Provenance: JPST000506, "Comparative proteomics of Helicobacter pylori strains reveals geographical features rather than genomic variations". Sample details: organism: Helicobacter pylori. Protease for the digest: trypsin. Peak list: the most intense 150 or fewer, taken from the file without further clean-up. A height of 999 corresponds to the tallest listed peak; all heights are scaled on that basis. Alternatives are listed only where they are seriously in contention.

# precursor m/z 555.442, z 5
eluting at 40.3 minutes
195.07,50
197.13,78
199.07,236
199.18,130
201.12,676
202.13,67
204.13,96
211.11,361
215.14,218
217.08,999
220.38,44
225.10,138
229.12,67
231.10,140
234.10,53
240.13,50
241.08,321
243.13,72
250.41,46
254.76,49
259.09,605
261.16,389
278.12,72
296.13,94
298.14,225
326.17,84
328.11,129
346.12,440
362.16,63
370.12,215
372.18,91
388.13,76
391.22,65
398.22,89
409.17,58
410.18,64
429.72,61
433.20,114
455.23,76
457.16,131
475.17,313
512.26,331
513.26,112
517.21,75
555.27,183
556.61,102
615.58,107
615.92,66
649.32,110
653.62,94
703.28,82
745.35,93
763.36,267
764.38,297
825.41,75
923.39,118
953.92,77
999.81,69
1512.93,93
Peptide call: EVSEEEILASHHGGGTGC(cam)C(cam)GGHGGHGGK
Confidence: 90%
PTMs: carbamidomethylation on C18 and carbamidomethylation on C19
Elemental formula: C110H169N39O42S2
Explained intensity: 50%
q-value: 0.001
Measured neutral mass: 2772.174 Da
Assignments:
y2	204.13
y3	261.16
y4	398.22
y5	455.23
y6	512.26
y9	763.36
y10	923.39
y17+++	517.21
y20+++	615.58
b2	229.12
b6	703.28
b2-H2O	211.11
b3-H2O	298.14
a2	201.12
internal-ASH-H2O	278.12
internal-ASH	296.13
internal-SEE-H2O	328.11
internal-SEE	346.12
internal-SHH	362.16
internal-EEE-H2O	370.12
internal-EEI	372.18
internal-EEE	388.13
internal-ASHH	433.20
internal-SEEE	475.17
a2 isotope	202.13
y6 isotope	513.26
y20+++ isotope	615.92